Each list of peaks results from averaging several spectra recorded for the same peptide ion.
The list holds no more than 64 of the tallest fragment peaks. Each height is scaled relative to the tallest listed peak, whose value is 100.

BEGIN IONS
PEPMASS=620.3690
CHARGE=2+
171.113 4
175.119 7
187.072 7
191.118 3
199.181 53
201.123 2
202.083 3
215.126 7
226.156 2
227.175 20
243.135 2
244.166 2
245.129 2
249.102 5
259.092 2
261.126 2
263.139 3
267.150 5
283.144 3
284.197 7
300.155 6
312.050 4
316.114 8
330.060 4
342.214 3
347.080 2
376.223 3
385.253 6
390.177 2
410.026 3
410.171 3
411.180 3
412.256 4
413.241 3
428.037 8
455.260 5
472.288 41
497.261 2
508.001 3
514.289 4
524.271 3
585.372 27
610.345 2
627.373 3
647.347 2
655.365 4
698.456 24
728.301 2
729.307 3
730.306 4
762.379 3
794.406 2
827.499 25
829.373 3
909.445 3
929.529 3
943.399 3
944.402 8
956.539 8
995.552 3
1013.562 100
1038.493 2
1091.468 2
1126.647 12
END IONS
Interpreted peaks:
y1 +R: 175.12
y4 +PSI: 472.29
y5 +L: 585.37
y6 +I: 698.46
y7 +E: 827.50
y8 +E: 956.54
y9 +G: 1013.56
y10 +L: 1126.65
b2 +IL: 227.18
b3 +G: 284.20
b4 +E: 413.24
b6 +EI: 655.37
y4-NH3: 455.26
y9-H2O: 995.55
b5-H2O: 524.27
a2: 199.18
a6: 627.37
internal LG: 171.11
internal GE: 187.07
internal SI: 201.12
internal EI: 243.14
internal EE: 259.09
internal LGE: 300.16
internal GEE: 316.11
Best match: ILGEEILPSIR
Confidence: 99%
Monoisotopic mass: 1238.7234 Da | Bonds covered: 8 of 10

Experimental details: The origin of the sample is Escherichia coli. Fragmentation technique: HCD.